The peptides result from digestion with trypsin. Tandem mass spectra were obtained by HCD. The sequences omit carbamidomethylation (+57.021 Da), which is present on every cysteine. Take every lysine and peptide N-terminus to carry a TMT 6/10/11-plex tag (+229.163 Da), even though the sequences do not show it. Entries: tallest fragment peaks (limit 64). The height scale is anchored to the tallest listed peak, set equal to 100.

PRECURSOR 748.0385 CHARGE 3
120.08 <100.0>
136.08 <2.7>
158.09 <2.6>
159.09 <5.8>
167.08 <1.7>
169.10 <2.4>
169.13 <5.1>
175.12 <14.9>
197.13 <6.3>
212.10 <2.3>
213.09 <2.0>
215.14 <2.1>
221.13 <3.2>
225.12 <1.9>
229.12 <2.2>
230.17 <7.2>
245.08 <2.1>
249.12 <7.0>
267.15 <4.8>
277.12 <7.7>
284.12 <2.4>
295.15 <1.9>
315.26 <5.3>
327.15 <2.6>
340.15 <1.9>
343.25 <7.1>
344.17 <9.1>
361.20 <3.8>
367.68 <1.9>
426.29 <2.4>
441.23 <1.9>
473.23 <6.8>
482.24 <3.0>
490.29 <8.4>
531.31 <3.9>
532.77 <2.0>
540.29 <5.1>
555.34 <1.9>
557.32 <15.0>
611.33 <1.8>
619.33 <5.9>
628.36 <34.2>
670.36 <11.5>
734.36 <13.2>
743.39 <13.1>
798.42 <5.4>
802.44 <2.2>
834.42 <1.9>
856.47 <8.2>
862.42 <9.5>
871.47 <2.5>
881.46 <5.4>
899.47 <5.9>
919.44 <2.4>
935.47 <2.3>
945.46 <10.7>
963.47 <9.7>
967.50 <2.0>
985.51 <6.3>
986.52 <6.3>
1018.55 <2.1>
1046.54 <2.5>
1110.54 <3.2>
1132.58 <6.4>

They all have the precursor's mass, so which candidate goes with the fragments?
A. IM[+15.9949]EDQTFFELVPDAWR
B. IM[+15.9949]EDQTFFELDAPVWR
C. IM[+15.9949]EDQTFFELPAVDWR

Candidate B.

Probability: 99%
Peak identities:
175.12: y1
361.20: y2
557.32: y4
628.36: y5
743.39: y6
856.47: y7
985.51: y8
1132.58: y9
343.25: b1
490.29: b2
619.33: b3
734.36: b4
862.42: b5
963.47: b6
1110.54: b7
158.09: y1-NH3
344.17: y2-NH3
540.29: y4-NH3
611.33: y5-NH3
967.50: y8-H2O
426.29: b2-CH4SO
555.34: b3-CH4SO
670.36: b4-CH4SO
798.42: b5-CH4SO
899.47: b6-CH4SO
945.46: b6-H2O
1046.54: b7-CH4SO
315.26: a1
834.42: a5
935.47: a6
169.10: AP internal
169.13: PV-CO internal
197.13: PV internal
221.13: TF-CO internal
229.12: LD internal
245.08: ED internal
249.12: TF internal
267.15: FF-CO internal
277.12: FE internal
284.12: DAP internal
295.15: FF internal
120.08: Imm-F
159.09: Imm-W
230.17: tag ion
986.52: y8 isotope